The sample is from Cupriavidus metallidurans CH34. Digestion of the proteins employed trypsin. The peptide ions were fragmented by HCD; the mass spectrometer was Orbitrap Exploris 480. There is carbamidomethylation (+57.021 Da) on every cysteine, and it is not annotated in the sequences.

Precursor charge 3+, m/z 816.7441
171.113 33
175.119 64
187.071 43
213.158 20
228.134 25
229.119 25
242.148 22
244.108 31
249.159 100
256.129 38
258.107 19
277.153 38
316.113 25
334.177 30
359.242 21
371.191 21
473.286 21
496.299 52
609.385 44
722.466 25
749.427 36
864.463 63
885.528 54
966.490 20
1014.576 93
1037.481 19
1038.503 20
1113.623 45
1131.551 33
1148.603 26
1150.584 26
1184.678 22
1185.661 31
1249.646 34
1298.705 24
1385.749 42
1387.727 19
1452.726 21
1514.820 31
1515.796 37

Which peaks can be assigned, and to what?
175.119 (y1) | 187.071 (internal GE) | 229.119 (internal EV) | 244.108 (internal GW) | 249.159 (a2) | 277.153 (b2) | 316.113 (internal GEE) | 334.177 (b3) | 359.242 (y3) | 496.299 (y4) | 609.385 (y5) | 722.466 (y6) | 885.528 (y7) | 1014.576 (y8) | 1113.623 (y9) | 1184.678 (y10) | 1298.705 (y11) | 1385.749 (y12) | 1514.820 (y13)

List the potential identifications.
{"IYGWGEEVESNAVEYLIHALR": "firm"}
Likely co-fragmented peptide: VAAETLCNTGLVVLAGEITTTANVDYIQVAR (4+), giving 171.113 (b2) | 242.148 (b3) | 371.191 (b4) | 473.286 (y4) | 749.427 (y6) | 1148.603 (y10) | 1249.646 (y11)